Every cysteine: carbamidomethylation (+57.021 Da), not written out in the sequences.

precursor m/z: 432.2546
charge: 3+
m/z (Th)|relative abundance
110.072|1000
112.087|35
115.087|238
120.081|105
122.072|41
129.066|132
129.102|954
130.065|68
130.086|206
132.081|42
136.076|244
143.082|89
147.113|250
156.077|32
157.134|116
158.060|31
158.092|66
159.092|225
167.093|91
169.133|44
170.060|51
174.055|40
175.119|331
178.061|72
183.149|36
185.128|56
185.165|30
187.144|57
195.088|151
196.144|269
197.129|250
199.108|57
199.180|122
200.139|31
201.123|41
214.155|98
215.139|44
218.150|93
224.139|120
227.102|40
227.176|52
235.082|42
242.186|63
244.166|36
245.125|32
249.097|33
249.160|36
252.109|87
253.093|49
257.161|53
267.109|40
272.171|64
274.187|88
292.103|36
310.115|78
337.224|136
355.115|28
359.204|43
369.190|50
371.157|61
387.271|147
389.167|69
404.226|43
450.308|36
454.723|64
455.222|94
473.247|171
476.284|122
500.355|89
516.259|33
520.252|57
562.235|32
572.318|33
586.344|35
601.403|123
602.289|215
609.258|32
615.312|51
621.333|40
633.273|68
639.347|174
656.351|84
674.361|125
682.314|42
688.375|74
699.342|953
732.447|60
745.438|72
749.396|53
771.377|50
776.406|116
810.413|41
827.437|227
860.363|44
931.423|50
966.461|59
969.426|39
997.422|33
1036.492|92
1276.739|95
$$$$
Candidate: QILLKPENSPR (confidence 0.99)
Modifications: none
Elemental formula: C57H99N17O17
Precursor mass error: +1.1 ppm
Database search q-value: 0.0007
Precursor neutral mass: 1293.742 Da
What each peak is:
immonium R-NH3 112.09
y1-NH3 158.09
y1 175.12
a2 214.16
b2-H2O 224.14
y2 272.17
b3-H2O 337.22
y3 359.20
b4-H2O 450.31
y4 473.25
y5 602.29
y6-NH3 682.31
y6 699.34
y7-NH3 810.41
y7 827.44

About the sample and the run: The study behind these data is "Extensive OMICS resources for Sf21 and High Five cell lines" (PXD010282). The study covers Spodoptera frugiperda and Trichoplusia ni. Experimental condition: strain: Sf21; material: cells; extract: tryptic peptides, high pH reversed-phase prefractionated; method: MaxQuant Andromeda peak list, HCD FTMS. Peptides were produced with trypsin as the protease. Fragments with a clear isotope pattern were recalculated as singly charged ions.